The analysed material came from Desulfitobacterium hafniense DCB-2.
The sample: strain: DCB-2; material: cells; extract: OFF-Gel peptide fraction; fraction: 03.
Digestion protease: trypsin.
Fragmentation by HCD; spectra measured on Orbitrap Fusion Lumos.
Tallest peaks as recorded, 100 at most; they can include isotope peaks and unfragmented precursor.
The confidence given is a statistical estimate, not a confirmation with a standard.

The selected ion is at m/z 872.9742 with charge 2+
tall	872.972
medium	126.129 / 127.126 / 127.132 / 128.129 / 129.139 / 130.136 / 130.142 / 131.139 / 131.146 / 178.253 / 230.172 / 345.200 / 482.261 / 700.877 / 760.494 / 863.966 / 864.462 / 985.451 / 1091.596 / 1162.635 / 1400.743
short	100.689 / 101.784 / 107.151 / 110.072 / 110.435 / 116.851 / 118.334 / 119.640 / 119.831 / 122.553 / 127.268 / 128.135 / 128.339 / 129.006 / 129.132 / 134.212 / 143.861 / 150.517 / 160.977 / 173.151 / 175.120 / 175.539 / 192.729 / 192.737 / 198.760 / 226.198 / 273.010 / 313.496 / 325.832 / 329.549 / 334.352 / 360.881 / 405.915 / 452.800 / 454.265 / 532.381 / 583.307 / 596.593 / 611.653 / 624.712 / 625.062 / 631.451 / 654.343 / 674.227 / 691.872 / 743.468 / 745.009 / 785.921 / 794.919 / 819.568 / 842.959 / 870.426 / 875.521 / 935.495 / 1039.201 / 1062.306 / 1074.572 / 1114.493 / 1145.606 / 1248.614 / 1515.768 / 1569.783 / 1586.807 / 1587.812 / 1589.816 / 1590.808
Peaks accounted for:
  110.07 imm. H
  126.13 tag reporter
  127.13 tag reporter
  127.13 tag reporter
  128.13 tag reporter
  128.14 tag reporter
  129.13 tag reporter
  129.14 tag reporter
  130.14 tag reporter
  130.14 tag reporter
  131.14 tag reporter
  131.15 tag reporter
  175.12 y1
  230.17 intact tag
  345.20 b1
  454.27 a2
  482.26 b2
  532.38 y2
  583.31 b3
  631.45 y3
  654.34 b4
  691.87 y10-H2O(2+)
  700.88 y10(2+)
  743.47 y4-NH3
  760.49 y4
  785.92 b10(2+)
  863.97 p-H2O(2+)
  864.46 p-H2O(2+) isotope
  870.43 b6
  872.97 p(2+)
  875.52 y5
  985.45 b7
  1074.57 y7-NH3
  1091.60 y7
  1114.49 b8
  1145.61 y8-NH3
  1162.64 y8
  1400.74 y10
Proposed sequence: (tmt)-DHTASEDEVK(tmt)R
Confidence in the match: very high, 99%
Precursor mass error: +10.4 ppm; Matched intensity: 69%; Cleavages seen: 9 of 10; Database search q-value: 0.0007; Residues whose order the peaks leave open: S5-E6